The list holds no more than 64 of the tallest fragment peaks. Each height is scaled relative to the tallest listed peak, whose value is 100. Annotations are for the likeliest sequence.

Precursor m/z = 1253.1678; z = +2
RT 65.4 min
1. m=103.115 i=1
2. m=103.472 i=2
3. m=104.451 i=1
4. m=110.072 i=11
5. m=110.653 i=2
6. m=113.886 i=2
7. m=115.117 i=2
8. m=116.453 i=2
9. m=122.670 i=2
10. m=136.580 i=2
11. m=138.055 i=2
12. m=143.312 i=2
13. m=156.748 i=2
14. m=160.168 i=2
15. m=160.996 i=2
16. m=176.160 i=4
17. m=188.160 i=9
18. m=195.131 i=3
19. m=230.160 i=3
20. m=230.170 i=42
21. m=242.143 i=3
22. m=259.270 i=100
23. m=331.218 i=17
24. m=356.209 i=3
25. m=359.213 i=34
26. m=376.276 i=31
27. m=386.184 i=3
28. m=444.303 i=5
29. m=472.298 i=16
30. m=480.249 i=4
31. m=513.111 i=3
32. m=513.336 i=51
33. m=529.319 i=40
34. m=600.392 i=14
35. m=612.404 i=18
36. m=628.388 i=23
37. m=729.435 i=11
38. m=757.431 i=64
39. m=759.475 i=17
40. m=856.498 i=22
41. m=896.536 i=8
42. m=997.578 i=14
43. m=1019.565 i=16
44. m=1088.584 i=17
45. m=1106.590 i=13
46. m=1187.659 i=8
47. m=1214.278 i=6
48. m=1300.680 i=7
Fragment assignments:
110.072	imm H
230.170	intact tag
331.218	a1+
359.213	b1+
376.276	y1+
386.184	int. THF
444.303	a2+
472.298	b2+
513.336	y2+
529.319	b3+
600.392	a4+
612.404	y3+
628.388	b4+
729.435	a5+
757.431	b5+
759.475	y4+
856.498	b6+
896.536	y5+
997.578	y6+
1019.565	b7+
1088.584	b8-H2O+
1106.590	b8+
1187.659	b9-H2O+
1300.680	y9+
Likeliest peptide: (+229.16)-ELGVEVYSVSTDTHFVHK(+229.16) 99%
Mods: a TMT 6/10/11-plex tag on the N-terminus and a TMT 6/10/11-plex tag on K18
Calculated mass: 2504.3317 Da
Backbone bonds with an ion: 15 of 17
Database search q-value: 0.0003
Protein: Alkyl hydroperoxide reductase C (ahpC, P80239)
Residues: 63-80

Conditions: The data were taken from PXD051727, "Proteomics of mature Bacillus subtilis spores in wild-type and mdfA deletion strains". Sample source (organism): Bacillus subtilis PY79. The sample: strain: PY79; material: mature spores; extract: high pH reversed-phase peptide fraction; fraction: 5. The digesting enzyme was trypsin. The experiment used Orbitrap Fusion as its mass spectrometer.